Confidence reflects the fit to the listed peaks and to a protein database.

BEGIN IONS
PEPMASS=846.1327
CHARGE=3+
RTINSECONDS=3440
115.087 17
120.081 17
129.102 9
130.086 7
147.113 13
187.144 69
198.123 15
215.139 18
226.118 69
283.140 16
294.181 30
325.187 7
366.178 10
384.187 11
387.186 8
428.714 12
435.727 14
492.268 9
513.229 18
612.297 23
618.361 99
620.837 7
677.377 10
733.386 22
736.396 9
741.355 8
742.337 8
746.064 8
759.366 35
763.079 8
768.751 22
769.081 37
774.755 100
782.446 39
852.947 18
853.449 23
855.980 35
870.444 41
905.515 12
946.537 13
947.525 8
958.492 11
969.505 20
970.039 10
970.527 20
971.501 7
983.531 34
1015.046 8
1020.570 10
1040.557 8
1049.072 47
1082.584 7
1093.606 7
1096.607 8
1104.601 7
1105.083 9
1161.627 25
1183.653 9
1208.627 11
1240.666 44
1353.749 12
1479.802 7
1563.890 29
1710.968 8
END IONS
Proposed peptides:
* TLPQGTEVFPLLGSILHDPNIFK [99%]
Calculated monoisotopic mass: 2535.3737 Da | Bond coverage: 17 of 22 | Observed mass: 2535.376 Da | Residues the ladder does not order: T1-L2, P3-Q4, P10-L11, P19-I21
What each peak is: immonium F = 120.081, y1-H2O+ = 129.102, y1-NH3+ = 130.086, y1+ = 147.113, a2+ = 187.144, internal-PQ-CO = 198.123, b2+ = 215.139, internal-PQ = 226.118, internal-PQG = 283.140, y2+ = 294.181, internal-PNI = 325.187, internal-LHD = 366.178, internal-PQGT = 384.187, internal-GTEV = 387.186, y7++ = 435.727, y8++ = 492.268, internal-PQGTE = 513.229, internal-PQGTEV = 612.297, y5+ = 618.361, y11++ = 620.837, y12++ = 677.377, y6+ = 733.386, y21+++ = 774.755, y14++ = 782.446, y15++ = 855.980, y7+ = 870.444, y16++ = 905.515, y17++ = 970.039, y8+ = 983.531, y18++ = 1020.570, y19-NH3++ = 1040.557, y19++ = 1049.072, y9+ = 1096.607, y21++ = 1161.627, y11+ = 1240.666, b13+ = 1353.749, y14+ = 1563.890, y15+ = 1710.968

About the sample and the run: Sample organism: Homo sapiens. Fragmentation was carried out by HCD.